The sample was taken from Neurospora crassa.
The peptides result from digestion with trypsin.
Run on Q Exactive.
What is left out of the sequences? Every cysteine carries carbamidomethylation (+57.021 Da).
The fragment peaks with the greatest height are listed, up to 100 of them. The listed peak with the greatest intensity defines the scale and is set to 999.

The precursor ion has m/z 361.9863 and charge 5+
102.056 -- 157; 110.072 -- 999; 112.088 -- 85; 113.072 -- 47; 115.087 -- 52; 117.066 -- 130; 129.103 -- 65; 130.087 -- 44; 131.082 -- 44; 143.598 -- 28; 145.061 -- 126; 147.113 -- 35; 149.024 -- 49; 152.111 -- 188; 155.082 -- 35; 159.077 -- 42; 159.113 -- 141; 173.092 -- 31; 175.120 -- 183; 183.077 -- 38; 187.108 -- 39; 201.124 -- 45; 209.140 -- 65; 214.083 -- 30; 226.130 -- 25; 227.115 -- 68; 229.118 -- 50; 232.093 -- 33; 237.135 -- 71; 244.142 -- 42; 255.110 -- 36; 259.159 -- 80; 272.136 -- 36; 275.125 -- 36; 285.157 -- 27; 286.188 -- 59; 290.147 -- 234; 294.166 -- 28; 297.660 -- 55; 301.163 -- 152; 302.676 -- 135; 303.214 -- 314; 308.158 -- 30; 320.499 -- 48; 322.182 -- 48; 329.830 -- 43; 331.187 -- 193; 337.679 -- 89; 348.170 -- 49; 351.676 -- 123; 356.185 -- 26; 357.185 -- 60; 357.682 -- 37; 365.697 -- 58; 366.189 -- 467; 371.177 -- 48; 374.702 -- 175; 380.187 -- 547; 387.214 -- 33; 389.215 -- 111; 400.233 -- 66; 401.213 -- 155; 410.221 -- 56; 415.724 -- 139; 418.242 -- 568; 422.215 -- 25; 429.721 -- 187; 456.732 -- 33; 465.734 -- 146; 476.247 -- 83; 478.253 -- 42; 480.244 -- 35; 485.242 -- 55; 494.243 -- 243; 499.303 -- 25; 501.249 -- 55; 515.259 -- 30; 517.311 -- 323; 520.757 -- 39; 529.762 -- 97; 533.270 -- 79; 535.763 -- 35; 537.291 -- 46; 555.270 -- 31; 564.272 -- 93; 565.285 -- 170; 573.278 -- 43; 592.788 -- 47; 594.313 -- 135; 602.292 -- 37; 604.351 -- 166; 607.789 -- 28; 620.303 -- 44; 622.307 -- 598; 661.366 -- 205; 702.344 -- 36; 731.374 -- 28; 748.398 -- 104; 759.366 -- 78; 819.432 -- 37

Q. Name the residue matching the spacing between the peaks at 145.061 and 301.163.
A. Between the peaks lies a gap of 156.102, matching arginine (R), for which the residue mass is 156.101.

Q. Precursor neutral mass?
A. Using (m/z − 1.00728) × 5, the mass is 1804.895 Da.

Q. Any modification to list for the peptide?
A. No modifications to list.

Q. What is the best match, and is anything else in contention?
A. GSRPSHHVEASGSVDRK, probability 0.99

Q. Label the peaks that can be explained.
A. immonium H 110.072; b6+ 622.307; y3+ 418.242; b7++ 380.187; y7-NH3++ 366.189; y4+ 517.311; y2+ 303.214; b9++ 494.243; y6+ 661.366; y6++ 331.187; y2++ 152.111; b8++ 429.721; y7++ 374.702; immonium E 102.056; y3-NH3+ 401.213; b3+ 301.163; y9-H2O++ 465.734; int. SV-CO 159.113; a6+ 594.313; y5++ 302.676; a2+ 117.066; b2+ 145.061; y7+ 748.398; b10++ 529.762; b11-H2O++ 564.272; immonium R-NH3 112.088; y4++ 259.159; b7+ 759.366; int. HV 237.135; y3-H2O+ 400.233; y1-H2O+ 129.103; int. HV-CO 209.140; y2-NH3+ 286.188; y7-H2O++ 365.697; y8++ 410.221; int. VE 229.118; y6-H2O++ 322.182; b12-H2O++ 592.788; int. VE-CO 201.124; y1-NH3+ 130.087; int. AS-CO 131.082; b11++ 573.278; b9+++ 329.830; int. AS 159.077; int. RPSH 478.253; int. SR 244.142; int. SV 187.108; b10-H2O++ 520.757; y8+ 819.432; int. HH 275.125; int. DR 272.136; y1+ 147.113; int. SGS 232.093; int. SGS-H2O 214.083; y7-NH3+ 731.374; y2-NH3++ 143.598; int. SR-H2O 226.130; y4-H2O+ 499.303

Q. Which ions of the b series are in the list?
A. b2, b3, b6, b7, b8, b9, b10 and b11.

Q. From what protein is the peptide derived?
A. 40S ribosomal protein S19 (NCU07826, Q7SBD8), residues 87 to 103.